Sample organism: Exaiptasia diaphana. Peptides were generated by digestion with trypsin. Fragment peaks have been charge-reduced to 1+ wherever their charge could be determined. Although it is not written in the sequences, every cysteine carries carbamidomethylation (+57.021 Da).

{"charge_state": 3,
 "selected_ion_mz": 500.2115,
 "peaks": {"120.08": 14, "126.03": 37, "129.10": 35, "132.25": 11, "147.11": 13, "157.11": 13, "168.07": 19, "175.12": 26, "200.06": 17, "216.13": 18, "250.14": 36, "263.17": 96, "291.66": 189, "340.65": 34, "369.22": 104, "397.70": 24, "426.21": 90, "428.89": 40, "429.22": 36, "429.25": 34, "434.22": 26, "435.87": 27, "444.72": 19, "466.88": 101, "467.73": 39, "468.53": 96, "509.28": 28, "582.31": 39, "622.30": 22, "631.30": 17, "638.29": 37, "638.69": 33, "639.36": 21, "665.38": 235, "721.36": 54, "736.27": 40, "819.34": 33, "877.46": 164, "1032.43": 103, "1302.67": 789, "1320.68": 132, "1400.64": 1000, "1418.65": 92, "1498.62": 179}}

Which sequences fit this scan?
* RRADT[+79.9663]PDAS[+79.9663]PPR	0.99

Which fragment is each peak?
b5-H3PO4++ 291.66
precursor 1498.62
y3 369.22
b9-H3PO4 1032.43
y7-H3PO4 721.36
b5-H3PO4 582.31
b4++ 250.14
b5++ 340.65
y7 819.34
y5-H3PO4 509.28
y1 175.12
b7-H3PO4++ 397.70
b2++ 157.11

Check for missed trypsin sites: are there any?
2: after R1 and R2.

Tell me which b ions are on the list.
b2, b4 and b5.